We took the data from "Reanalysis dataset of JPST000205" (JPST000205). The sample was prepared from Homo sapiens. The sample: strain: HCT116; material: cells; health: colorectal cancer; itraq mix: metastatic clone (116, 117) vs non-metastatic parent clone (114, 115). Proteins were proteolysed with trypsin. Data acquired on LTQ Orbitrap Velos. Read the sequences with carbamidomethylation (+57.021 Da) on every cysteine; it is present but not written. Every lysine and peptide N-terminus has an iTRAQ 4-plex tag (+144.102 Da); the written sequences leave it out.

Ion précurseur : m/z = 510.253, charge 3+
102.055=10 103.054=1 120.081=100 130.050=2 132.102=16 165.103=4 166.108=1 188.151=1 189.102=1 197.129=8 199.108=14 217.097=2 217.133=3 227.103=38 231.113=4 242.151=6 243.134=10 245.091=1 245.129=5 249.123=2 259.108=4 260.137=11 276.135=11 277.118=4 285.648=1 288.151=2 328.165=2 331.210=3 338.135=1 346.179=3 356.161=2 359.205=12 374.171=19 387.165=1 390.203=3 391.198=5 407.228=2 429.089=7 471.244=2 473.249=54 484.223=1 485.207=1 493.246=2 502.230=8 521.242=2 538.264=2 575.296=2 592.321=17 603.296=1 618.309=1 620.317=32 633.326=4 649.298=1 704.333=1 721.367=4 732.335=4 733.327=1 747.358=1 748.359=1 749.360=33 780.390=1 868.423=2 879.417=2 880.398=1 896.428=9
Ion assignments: 102.055 = imm(E), 120.081 = imm(F), 132.102 = y1, 199.108 = internal-PE-28, 217.133 = internal-FP-28, 227.103 = internal-PE, 242.151 = y2-18, 243.134 = y2-17, 245.129 = internal-FP, 249.123 = internal-FE-28, 259.108 = internal-FE-18, 260.137 = b1, 276.135 = internal-FQ, 277.118 = internal-FE, 331.210 = a2, 356.161 = internal-EFP-18, 359.205 = b2, 374.171 = internal-EFP, 390.203 = y3-17, 407.228 = y3, 473.249 = b3, 502.230 = internal-PEFQ, 521.242 = internal-FEFP, 592.321 = a4, 603.296 = b4-17, 620.317 = b4, 633.326 = y5, 721.367 = a5, 732.335 = b5-17, 749.360 = b5, 780.390 = y6, 896.428 = b6
Top candidate: DVNFEFPEFQL
How sure: 0.99
Modified residues: only the fixed ones
Monoisotopic mass: 1527.7367 Da
Bonds covered: 8 of 10
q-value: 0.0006
Precursor neutral mass: 1527.737 Da